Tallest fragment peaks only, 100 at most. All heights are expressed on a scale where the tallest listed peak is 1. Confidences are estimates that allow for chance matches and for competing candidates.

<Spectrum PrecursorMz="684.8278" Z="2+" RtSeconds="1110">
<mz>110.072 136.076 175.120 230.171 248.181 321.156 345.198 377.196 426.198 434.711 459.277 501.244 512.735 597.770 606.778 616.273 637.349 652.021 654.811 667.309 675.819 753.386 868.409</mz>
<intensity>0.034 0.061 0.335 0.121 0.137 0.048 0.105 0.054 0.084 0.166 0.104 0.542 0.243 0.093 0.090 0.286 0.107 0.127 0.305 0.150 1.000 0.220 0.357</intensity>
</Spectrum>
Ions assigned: 175.120 = y1+ +R; 501.244 = y3+ +YY; 616.273 = y4+ +D; 512.735 = y7++ +RHD; 345.198 = b1+ +[+229.1629]-D; 753.386 = b4+ +RHD; 377.196 = b4++; 868.409 = b5+ +D; 434.711 = b5++; 597.770 = b7++ +YY; 321.156 = y2-NH3+; 426.198 = b5-NH3++; 675.819 = precursor-H2O++; 110.072 = imm. H; 136.076 = imm. Y; 230.171 = whole tag
Possible identities: {"[+229.1629]-DRHDDYYR": 0.95}
PTMs: a TMT 6/10/11-plex tag on the N-terminus; Molecular formula: C56[13C]4H86N17[15N]O19; Calculated mass: 1367.6421 Da; Precursor mass error: -0.8 ppm; Intensity explained: 79%; Species: Homo sapiens

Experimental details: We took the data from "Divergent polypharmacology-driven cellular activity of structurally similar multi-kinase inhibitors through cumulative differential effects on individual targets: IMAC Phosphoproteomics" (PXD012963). Species of origin: Homo sapiens. Sample details: strain: NCI-H1155; material: cells; health: lung cancer cell line; dose: 1 µM; time: 3 h; extract: IMAC phosphopeptide enrichment; tmt channels: DMSO vehicle, foretinib, cabozantinib (duplicates each). Proteolysis was carried out with trypsin. Which instrument? Q Exactive.